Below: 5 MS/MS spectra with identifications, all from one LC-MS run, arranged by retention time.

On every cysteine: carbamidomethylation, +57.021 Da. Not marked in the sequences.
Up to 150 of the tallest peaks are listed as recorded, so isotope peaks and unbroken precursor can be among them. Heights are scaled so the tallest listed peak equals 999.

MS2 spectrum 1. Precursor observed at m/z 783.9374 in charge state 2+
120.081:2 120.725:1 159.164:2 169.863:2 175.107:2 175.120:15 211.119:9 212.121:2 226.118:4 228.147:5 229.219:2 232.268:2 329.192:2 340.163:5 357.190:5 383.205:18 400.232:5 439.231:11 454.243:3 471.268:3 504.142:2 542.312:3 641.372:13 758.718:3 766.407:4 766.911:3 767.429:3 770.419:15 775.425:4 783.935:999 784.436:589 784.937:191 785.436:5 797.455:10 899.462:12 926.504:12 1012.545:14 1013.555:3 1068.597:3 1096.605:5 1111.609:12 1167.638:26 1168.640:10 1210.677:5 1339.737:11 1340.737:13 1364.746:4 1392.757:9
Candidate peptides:
* AREVVIEEVAAPQR - confident
Formula: C67H115N21O22; Monoisotopic mass: 1565.8526 Da; Organism: Homo sapiens
What each peak is:
precursor++: 783.935
precursor++ isotope: 784.436
precursor++ 2nd isotope: 784.937
b11: 1167.638
y3-NH3: 383.205
y1: 175.120
y7: 770.419
y9: 1012.545
y12 isotope: 1340.737
y6: 641.372
y10: 1111.609
y8: 899.462
b8: 926.504
b4-NH3: 439.231
y12: 1339.737
b7: 797.455
b11 isotope: 1168.640
b2-NH3: 211.119
b13: 1392.757
b3: 357.190
b2: 228.147
b3-NH3: 340.163
y3: 400.232
b10: 1096.605
precursor++ 3rd isotope: 785.436
y11: 1210.677
precursor-NH3++: 775.425
int. PQ: 226.118
y9 isotope: 1013.555
y4: 471.268
y5: 542.312
y4-NH3: 454.243
a3: 329.192
b2-NH3 isotope: 212.121

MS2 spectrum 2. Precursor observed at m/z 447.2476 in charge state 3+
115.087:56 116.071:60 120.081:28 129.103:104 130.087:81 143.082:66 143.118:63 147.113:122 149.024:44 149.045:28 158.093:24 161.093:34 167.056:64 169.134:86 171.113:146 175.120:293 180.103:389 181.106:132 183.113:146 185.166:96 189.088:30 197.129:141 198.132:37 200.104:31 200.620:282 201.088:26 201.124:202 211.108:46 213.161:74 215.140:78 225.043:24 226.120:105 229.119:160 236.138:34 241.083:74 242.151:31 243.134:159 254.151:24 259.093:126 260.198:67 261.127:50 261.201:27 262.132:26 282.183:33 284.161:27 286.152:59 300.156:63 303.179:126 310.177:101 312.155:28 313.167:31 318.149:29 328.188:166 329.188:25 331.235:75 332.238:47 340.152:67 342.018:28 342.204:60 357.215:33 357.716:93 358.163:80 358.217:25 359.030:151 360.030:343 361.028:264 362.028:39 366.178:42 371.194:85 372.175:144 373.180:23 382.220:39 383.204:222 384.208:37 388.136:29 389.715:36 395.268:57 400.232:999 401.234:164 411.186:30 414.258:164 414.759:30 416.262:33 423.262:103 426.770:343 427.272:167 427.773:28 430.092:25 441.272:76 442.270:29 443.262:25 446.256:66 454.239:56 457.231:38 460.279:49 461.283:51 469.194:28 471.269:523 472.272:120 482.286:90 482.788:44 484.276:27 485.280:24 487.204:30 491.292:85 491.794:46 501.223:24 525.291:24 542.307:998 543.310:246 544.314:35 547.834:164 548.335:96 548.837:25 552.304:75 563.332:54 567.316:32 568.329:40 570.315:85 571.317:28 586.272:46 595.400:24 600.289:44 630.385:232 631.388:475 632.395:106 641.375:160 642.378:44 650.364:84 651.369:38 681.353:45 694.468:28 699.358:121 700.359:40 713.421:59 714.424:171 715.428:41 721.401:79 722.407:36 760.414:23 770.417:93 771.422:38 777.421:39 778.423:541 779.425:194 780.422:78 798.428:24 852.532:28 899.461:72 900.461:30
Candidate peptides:
* EVVIEEVAAPQR - confident
Formula: C58H98N16O20; Monoisotopic mass: 1338.7143 Da; Organism: Homo sapiens
What each peak is:
y3: 400.232
y5: 542.307
y4: 471.269
y1: 175.120
y3++: 200.620
y5 isotope: 543.310
y3-NH3: 383.204
b3: 328.188
y3 isotope: 401.234
y6: 641.375
b2: 229.119
int. IEE: 372.175
y2: 303.179
b6: 699.358
y4 isotope: 472.272
b4-H2O: 423.262
b3-H2O: 310.177
y7: 770.417
b5: 570.315
int. EVAA: 371.194
int. EEV: 358.163
b4: 441.272
b5-H2O: 552.304
y8: 899.461
int. EEV-H2O: 340.152
int. EVA: 300.156
int. VIE: 342.204
y2-NH3: 286.152
y4-NH3: 454.239
b2-H2O: 211.108
b6-H2O: 681.353
y6 isotope: 642.378
b6 isotope: 700.359
y3-H2O: 382.220
y7 isotope: 771.422
y3-NH3 isotope: 384.208
y5 2nd isotope: 544.314
y4++: 236.138
int. VAA: 242.151
y8 isotope: 900.461
b5 isotope: 571.317
b3 isotope: 329.188
b7: 798.428
y1-NH3: 158.093
int. IEE isotope: 373.180

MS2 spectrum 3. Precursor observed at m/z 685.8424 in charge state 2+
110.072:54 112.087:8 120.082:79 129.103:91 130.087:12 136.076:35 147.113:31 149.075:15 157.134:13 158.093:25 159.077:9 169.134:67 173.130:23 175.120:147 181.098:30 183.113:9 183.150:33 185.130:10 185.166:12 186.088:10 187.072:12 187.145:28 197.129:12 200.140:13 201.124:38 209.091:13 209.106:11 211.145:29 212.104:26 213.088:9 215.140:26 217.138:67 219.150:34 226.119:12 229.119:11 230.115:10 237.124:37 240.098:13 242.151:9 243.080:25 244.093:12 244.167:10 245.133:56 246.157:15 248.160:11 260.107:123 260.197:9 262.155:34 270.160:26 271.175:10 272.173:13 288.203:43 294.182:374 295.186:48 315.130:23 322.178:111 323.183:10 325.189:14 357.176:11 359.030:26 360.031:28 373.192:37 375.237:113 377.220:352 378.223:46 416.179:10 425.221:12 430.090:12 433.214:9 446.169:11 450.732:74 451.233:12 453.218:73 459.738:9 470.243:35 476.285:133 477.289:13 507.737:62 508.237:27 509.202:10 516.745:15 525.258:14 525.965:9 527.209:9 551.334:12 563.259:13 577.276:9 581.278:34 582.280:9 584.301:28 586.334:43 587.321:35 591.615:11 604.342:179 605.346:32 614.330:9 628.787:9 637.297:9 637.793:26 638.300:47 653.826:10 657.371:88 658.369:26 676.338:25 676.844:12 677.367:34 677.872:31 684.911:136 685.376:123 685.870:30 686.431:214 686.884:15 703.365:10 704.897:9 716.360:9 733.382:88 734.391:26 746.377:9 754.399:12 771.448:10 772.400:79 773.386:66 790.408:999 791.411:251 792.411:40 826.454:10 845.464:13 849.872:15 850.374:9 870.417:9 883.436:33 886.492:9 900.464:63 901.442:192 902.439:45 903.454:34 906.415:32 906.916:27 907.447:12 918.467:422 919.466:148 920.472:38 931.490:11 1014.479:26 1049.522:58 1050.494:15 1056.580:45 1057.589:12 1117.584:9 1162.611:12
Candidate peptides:
* [-17.0265]-QPLMQGEQTSIR - confident
Formula: C57H95N17O20S; Monoisotopic mass: 1369.6660 Da; Organism: Homo sapiens
What each peak is:
y7: 790.408
y8: 918.467
a3: 294.182
y7 isotope: 791.411
y8-NH3: 901.442
y5: 604.342
y8 isotope: 919.466
y1: 175.120
y4: 476.285
int. MQ: 260.107
y3: 375.237
b3: 322.178
y6: 733.382
y7-H2O: 772.400
y8-H2O++: 450.732
b4: 453.218
int. LM-CO: 217.138
y7-NH3: 773.386
y8-H2O: 900.464
int. LM: 245.133
a3 isotope: 295.186
b6: 638.300
y8-NH3 isotope: 902.439
y5-H2O: 586.334
y2: 288.203
y7 2nd isotope: 792.411
y8 2nd isotope: 920.472
int. SI: 201.124
int. LMQ: 373.192
y5-NH3: 587.321
int. PLMQ: 470.243
b5: 581.278
int. PL-CO: 183.150
y5 isotope: 605.346
a2: 181.098
int. PL: 211.145
int. QT-H2O: 212.104
y6 isotope: 734.391
y1-NH3: 158.093
int. SI-CO: 173.130
int. QGE: 315.130
y9-NH3++: 516.745
y9++: 525.258
y4 isotope: 477.289
b2: 209.091
a4: 425.221
int. GE: 187.072
y8-H2O++ isotope: 451.233
int. MQGE: 446.169
int. QG: 186.088
b3 isotope: 323.183
int. GEQT: 416.179
y2-NH3: 271.175
int. QT: 230.115
int. SI-H2O: 183.113
int. GE-CO: 159.077
y8++: 459.738
y6-NH3: 716.360
b5 isotope: 582.280
Imm-R-NH3: 112.087

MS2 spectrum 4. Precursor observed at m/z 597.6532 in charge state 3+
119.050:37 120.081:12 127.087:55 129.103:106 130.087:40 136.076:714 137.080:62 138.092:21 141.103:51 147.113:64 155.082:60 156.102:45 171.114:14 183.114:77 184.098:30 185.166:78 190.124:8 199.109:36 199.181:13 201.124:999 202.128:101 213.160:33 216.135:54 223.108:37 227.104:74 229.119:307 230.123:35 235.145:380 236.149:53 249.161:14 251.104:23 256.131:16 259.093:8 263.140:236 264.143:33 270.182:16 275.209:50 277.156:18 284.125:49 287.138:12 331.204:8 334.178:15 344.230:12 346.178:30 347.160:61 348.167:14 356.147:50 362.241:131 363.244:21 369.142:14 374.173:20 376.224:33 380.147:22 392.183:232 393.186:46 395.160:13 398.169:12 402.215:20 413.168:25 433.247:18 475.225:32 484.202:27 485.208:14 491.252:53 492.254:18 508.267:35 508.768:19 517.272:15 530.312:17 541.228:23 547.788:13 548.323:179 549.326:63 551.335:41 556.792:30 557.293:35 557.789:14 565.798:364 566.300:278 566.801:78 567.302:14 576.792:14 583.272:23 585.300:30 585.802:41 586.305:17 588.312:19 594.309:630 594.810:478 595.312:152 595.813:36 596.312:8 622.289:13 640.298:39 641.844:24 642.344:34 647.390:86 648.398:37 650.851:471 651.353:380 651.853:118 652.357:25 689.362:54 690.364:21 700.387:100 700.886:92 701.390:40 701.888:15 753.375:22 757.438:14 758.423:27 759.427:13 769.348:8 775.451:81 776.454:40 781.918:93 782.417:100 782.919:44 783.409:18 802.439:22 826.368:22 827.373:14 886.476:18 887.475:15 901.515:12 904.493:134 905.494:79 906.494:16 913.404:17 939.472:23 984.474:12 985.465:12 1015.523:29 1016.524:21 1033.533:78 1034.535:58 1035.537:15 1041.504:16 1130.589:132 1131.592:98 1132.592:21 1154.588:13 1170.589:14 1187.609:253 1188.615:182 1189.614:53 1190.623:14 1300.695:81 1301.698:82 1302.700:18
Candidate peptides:
* DLYVLGPEEQVWSKK - confident
Formula: C83H127N19O25; Monoisotopic mass: 1789.9251 Da; Organism: Homo sapiens
What each peak is:
a2: 201.124
Imm-Y: 136.076
y10++: 594.309
y10++ isotope: 594.810
y11++: 650.851
y11++ isotope: 651.353
int. YV-CO: 235.145
y9++: 565.798
b2: 229.119
y9++ isotope: 566.300
y10: 1187.609
int. YV: 263.140
b3: 392.183
y10 isotope: 1188.615
y4: 548.323
y10++ 2nd isotope: 595.312
y7: 904.493
y9: 1130.589
y3: 362.241
y11++ 2nd isotope: 651.853
y1-H2O: 129.103
a2 isotope: 202.128
y12++: 700.387
y13++ isotope: 782.417
y9 isotope: 1131.592
y13++: 781.918
y12++ isotope: 700.886
y5: 647.390
y11 isotope: 1301.698
y11: 1300.695
y6: 775.451
y7 isotope: 905.494
y8: 1033.533
int. VL-CO: 185.166
y9++ 2nd isotope: 566.801
int. PE: 227.104
y1: 147.113
y4 isotope: 549.326
Imm-Y isotope: 137.080
int. GP: 155.082
y8 isotope: 1034.535
int. GP-CO: 127.087
int. SK: 216.135
y10 2nd isotope: 1189.614
int. YV-CO isotope: 236.149
b4: 491.252
int. PEE: 356.147
y2: 275.209
int. GPE: 284.125
b3 isotope: 393.186
y13++ 2nd isotope: 782.919
y10-H2O++ isotope: 585.802
y6 isotope: 776.454
y1-NH3: 130.087
y12++ 2nd isotope: 701.390
y5 isotope: 648.398
int. PE-CO: 199.109
y10++ 3rd isotope: 595.813
y8-H2O++: 508.267
y9-H2O++ isotope: 557.293
b2 isotope: 230.123
y11-NH3++: 642.344
int. VL: 213.160
int. LYV: 376.224
int. YV isotope: 264.143
y9-H2O++: 556.792
y10-H2O++: 585.300
y8-H2O: 1015.523
int. PEEQ: 484.202
int. GPEE: 413.168
y11++ 3rd isotope: 652.357
y11-H2O++: 641.844
int. PEEQV: 583.272
y3 isotope: 363.244
y9 2nd isotope: 1132.592
y8-H2O isotope: 1016.524
b3-H2O: 374.173
int. WSK: 402.215
y8-H2O++ isotope: 508.768
y11 2nd isotope: 1302.700
int. YVLG: 433.247
y7-H2O: 886.476
int. LY: 277.156
b4 isotope: 492.254
y4-H2O: 530.312
y10-H2O++ 2nd isotope: 586.305
y7 2nd isotope: 906.494
int. VLG: 270.182
y12++ 3rd isotope: 701.888
y8 2nd isotope: 1035.537
y7-H2O isotope: 887.475
y8++: 517.272
y9++ 3rd isotope: 567.302
int. LG: 171.114
y10 3rd isotope: 1190.623
int. LY-CO: 249.161
int. PEEQ isotope: 485.208
y10-NH3: 1170.589
y6-H2O: 757.438
y3-H2O: 344.230
int. EE: 259.093

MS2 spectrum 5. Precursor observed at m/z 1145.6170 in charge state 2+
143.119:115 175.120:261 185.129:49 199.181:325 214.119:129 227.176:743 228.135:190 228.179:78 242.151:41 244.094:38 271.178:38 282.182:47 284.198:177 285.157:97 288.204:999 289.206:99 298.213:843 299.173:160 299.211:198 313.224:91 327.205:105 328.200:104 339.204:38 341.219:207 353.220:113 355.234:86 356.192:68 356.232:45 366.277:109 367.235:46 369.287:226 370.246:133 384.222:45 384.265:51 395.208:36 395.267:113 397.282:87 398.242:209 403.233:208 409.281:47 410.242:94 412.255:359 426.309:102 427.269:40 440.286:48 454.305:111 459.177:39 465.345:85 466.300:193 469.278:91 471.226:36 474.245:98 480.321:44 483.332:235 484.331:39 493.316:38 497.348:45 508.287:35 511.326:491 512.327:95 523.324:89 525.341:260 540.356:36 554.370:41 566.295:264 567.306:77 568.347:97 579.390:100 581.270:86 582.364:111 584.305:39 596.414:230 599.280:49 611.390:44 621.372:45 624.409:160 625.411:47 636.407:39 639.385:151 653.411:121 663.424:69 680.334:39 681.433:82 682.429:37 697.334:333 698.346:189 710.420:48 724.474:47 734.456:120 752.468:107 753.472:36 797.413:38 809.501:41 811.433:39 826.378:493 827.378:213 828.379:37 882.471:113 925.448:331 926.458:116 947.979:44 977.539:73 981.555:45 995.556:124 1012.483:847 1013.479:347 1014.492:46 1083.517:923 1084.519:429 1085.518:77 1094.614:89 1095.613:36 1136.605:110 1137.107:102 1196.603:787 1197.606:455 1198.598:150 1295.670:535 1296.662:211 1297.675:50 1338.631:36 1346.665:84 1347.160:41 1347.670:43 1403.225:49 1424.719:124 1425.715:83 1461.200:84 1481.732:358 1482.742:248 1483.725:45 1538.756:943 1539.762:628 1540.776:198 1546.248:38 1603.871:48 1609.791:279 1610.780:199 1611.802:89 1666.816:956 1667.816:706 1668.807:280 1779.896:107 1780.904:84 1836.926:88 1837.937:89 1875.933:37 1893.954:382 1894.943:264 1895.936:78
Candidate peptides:
* LLAVGGLGAGGEVLASVEMYDLR - confident
Formula: C101H168N26O32S; Monoisotopic mass: 2289.2039 Da; Organism: Homo sapiens
What each peak is:
y2: 288.204
y16: 1666.816
y14: 1538.756
y9: 1083.517
y8: 1012.483
b3: 298.213
y10: 1196.603
b2: 227.176
y16 isotope: 1667.816
y14 isotope: 1539.762
y11: 1295.670
y6: 826.378
b6: 511.326
y10 isotope: 1197.606
y9 isotope: 1084.519
y19: 1893.954
y13: 1481.732
y8 isotope: 1013.479
y5: 697.334
y7: 925.448
a2: 199.181
y16 2nd isotope: 1668.807
y15: 1609.791
y4: 566.295
y19 isotope: 1894.943
y1: 175.120
y13 isotope: 1482.742
a6: 483.332
a7: 596.414
a4: 369.287
y6 isotope: 827.378
y3: 403.233
int. LAVG: 341.219
y14 2nd isotope: 1540.776
int. AVG: 228.135
int. LAV: 284.198
b7: 624.409
int. GLGA: 299.173
int. VGG: 214.119
b12: 995.556
y12: 1424.719
b9-H2O: 734.456
y7 isotope: 926.458
b5: 454.305
precursor-H2O++: 1136.605
b9: 752.468
y17: 1779.896
int. VGGL: 327.205
a5: 426.309
precursor-H2O++ isotope: 1137.107
y2 isotope: 289.206
int. AVGG: 285.157
b6 isotope: 512.327
y18 isotope: 1837.937
b13: 1094.614
y18: 1836.926
b4: 397.282
y17 isotope: 1780.904
y12 isotope: 1425.715
b8: 681.433
y19 2nd isotope: 1895.936
b2 isotope: 228.179
y9 2nd isotope: 1085.518
b12-H2O: 977.539
b8-H2O: 663.424
int. LA: 185.129
b7 isotope: 625.411
a9: 724.474
int. LGA: 242.151
a6 isotope: 484.331
y2-NH3: 271.178
b6-H2O: 493.316
int. GGE: 244.094
y19-H2O: 1875.933
y6 2nd isotope: 828.379
b13 isotope: 1095.613
b9 isotope: 753.472

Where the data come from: The sample under study is from Homo sapiens. For digestion, trypsin was used. Fragmented using HCD.